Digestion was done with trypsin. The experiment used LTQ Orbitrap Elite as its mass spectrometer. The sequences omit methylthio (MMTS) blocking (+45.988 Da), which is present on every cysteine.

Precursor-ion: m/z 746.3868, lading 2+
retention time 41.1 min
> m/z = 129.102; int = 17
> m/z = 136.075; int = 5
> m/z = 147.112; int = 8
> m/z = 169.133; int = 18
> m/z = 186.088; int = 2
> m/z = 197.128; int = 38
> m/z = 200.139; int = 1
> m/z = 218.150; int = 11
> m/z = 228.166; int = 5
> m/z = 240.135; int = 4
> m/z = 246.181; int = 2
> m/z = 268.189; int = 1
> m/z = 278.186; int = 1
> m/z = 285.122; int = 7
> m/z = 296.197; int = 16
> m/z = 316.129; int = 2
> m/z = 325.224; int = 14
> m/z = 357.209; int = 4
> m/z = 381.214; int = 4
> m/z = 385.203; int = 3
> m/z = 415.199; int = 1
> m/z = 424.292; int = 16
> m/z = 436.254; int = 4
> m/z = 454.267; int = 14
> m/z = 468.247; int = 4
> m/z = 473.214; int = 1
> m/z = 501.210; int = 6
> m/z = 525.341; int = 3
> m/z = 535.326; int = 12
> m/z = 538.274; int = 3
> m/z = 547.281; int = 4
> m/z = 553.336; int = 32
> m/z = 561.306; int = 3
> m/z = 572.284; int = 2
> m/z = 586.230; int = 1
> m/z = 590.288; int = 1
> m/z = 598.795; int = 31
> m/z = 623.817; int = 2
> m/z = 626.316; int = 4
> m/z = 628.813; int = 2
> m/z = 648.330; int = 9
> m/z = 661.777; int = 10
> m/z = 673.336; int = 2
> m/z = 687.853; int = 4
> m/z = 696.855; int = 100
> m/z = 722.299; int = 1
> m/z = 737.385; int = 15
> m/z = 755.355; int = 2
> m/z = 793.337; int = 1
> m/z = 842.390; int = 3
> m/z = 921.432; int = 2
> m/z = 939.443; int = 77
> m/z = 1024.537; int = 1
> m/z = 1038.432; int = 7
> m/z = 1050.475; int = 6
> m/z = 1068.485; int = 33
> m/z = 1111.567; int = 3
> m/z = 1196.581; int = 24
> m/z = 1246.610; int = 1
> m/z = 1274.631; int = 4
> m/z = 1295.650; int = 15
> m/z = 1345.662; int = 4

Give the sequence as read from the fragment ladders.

The precursor m/z of 746.3868 at charge 2+ translates to a neutral mass of 1490.759 Da.

y ions read from the C-terminal end; the starting point is water plus a proton (19.018):
y1 147.112: +128.094 = K
y2 218.150: +71.038 = A
y3 381.214: +163.064 = Y
y4 468.247: +87.033 = S
y6 626.316: +158.069 = possibly A + S, or G + T (order not shown)
y7 755.355: +129.039 = E
y8 842.390: +87.035 = S
y9 939.443: +97.053 = P
y10 1068.485: +129.042 = E
y11 1196.581: +128.096 = K
y12 1295.650: +99.069 = V
Interval from the last y ion to the full peptide (MH+): 196.12 = possibly P + V (order not shown)

b ions read from the N-terminal end; the starting point is a proton (1.007):
b2 197.128: +196.121 = possibly P + V (order not shown)
b3 296.197: +99.069 = V
b4 424.292: +128.095 = K
b5 553.336: +129.044 = E
b? 1024.537: +471.201 = unidentified residues
b? 1111.567: +87.030 = S
b? 1274.631: +163.064 = Y
b? 1345.662: +71.031 = A
Whole peptide (MH+, less water) minus the last b ion: 128.09 = K

These steps get as far as <196.121>VKEPSE<158.069>SYAK, leaving the gaps open.

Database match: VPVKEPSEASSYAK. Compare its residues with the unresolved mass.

196.121: VP, 196.121 by calculation
158.069: AS, 158.069 by calculation
The peptide's calculated mass is 1490.762 Da.

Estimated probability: 99%
Peak labels: 696.855 y13++; 939.443 y9; 197.128 b2; 1068.485 y10; 553.336 b5; 598.795 y11++; 1196.581 y11; 169.133 a2; 129.102 y1-H2O; 296.197 b3; 424.292 b4; 737.385 parent-H2O++; 1295.650 y12; 325.224 int. PVK; 454.267 int. PVKE; 535.326 b5-H2O; 218.150 y2; 648.330 y12++; 147.112 y1; 1050.475 y10-H2O; 136.075 immonium Y; 381.214 y3; 1345.662 b13; 687.853 y13-H2O++; 547.281 b11-H2O++; 626.316 y6; 468.247 y4; 1274.631 b12; 525.341 a5; 1111.567 b11; 842.390 y8; 628.813 b12-H2O++; 921.432 y9-H2O; 673.336 b13++; 755.355 y7; 1024.537 b10; 278.186 b3-H2O; 200.139 y2-H2O